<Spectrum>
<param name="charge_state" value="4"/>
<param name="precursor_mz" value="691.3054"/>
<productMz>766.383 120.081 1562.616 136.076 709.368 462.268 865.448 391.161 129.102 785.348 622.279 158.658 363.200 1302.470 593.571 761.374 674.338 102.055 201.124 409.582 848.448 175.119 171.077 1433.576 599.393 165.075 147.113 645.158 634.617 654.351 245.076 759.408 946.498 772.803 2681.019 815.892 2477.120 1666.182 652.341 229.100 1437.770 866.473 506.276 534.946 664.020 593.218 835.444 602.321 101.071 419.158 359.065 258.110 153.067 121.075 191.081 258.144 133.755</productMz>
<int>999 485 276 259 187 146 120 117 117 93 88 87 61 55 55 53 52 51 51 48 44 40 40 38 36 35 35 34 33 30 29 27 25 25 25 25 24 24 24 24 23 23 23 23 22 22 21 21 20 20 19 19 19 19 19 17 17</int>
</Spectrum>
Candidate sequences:
* ESGYC(+57.02)TGHEPDSLEFSTVGGW(+3.99)VSTR	0.40
* anything else	0.60
Identified fragments: y1 +R 175.119, y3 +ST 363.200, y4 +V 462.268, y5 +W(+3.99) 652.341, y6 +G 709.368, y7 +G 766.383, y8 +V 865.448, b13 1433.576, b14 +E 1562.616, b4-H2O 419.158, b12-H2O 1302.470, b14-H2O++ 772.803, a1 102.055, internal-SL 201.124, internal-TVG 258.144, imm F 120.081, imm Y 136.076

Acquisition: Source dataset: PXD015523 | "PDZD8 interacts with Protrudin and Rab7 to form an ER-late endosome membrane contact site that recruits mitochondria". Sample origin: Homo sapiens. The sample: strain: HCT116; material: cells; treatment: DSP crosslinking; extract: immunoprecipitation, on-bead tryptic digest. Proteins were subjected to digestion with trypsin. The mass spectrometer used for acquisition was Q Exactive Plus. Multiply charged fragments may be listed at their singly charged m/z, since the data were charge-deconvoluted.